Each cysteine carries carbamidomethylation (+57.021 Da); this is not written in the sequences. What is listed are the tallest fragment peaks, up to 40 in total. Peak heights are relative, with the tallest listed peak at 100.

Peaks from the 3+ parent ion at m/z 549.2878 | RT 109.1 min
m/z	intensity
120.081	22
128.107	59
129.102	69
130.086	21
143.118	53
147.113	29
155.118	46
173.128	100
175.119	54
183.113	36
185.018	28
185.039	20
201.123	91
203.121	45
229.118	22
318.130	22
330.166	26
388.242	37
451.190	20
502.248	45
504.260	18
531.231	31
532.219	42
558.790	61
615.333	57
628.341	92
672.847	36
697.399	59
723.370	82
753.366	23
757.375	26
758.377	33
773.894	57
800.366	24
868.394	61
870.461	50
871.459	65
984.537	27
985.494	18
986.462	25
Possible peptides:
- VTTDIISVANEDGRR (0.99)
Modifications: none
Formula: C67H116N22O26
Monoisotopic mass: 1644.8431 Da
Precursor mass error: -0.9 ppm
Bonds covered: 8 of 14
Protein match: Teneurin-4 (TENM4, Q6N022)
Location: 2579-2593
Neutral mass: 1644.842 Da
Residues whose order the peaks leave open: S7-D12, G13-R14
Annotated peaks: 173.128 a2+ | 175.119 y1+ | 183.113 b2-H2O+ | 201.123 b2+ | 229.118 int DI | 318.130 int TTD | 330.166 int TDI | 388.242 y3+ | 502.248 y9++ | 558.790 y10++ | 615.333 y11++ | 672.847 y12++ | 723.370 y13++ | 773.894 y14++ | 800.366 y7-NH3+ | 986.462 y9-NH3+

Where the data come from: Sample: Homo sapiens. Proteins were cut into peptides with trypsin. Which fragmentation method? HCD.